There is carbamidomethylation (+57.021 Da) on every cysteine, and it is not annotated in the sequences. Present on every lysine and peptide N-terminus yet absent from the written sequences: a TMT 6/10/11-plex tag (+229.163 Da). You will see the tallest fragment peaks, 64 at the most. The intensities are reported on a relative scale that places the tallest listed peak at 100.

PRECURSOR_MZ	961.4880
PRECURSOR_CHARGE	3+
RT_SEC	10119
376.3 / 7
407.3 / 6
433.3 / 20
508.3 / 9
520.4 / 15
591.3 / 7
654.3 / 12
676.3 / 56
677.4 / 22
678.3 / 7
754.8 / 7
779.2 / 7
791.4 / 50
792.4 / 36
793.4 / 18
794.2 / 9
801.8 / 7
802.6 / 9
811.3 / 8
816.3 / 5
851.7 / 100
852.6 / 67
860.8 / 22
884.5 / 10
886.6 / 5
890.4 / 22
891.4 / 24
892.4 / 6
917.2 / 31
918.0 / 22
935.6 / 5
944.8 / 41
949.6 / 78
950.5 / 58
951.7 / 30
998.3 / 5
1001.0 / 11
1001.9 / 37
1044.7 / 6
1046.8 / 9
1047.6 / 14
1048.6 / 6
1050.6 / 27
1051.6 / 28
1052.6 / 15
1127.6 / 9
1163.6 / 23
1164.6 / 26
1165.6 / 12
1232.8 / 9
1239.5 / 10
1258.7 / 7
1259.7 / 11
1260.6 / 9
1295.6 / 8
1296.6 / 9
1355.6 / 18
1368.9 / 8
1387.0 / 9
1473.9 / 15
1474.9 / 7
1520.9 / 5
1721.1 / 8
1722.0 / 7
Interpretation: FLMTAGVPWGTETVLCVDPATMTR (prob. 90%)
Modifications: only the fixed ones; Molecular formula: C125[13C]4H205N30[15N]O37S3; Backbone bonds with an ion: 9 of 23; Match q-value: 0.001; Protein: 6-deoxyerythronolide-B synthase EryA1 (PAPYR_2110, A0ABQ8UUU9); Residues: 389-412; Order taken from the database: F1-V7, P8-W9, G10-V14, P19-A20, M22-R24
Peak labels: 407.3: y3; 508.3: y4; 676.3: y6; 791.4: y7; 890.4: y8; 1050.6: y9; 1163.6: y10; 949.6: b7; 1232.8: b9; 860.8: b14 2+; 917.2: b15 2+; 1046.8: b17 2+; 801.8: b13-H2O 2+; 851.7: b14-H2O 2+; 1295.6: b22-H2O 2+ or b22-NH3 2+; 677.4: y6 13C; 950.5: b7 13C

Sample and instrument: Origin (species): Paratrimastix pyriformis. Sample conditions: material: cells; tmt channels: differential centrifugation subcellular fractions (LOPIT). Proteins were subjected to digestion with trypsin. Acquisition: CID on Orbitrap Fusion. Fragment masses are of low resolution, good to about 0.5 m/z.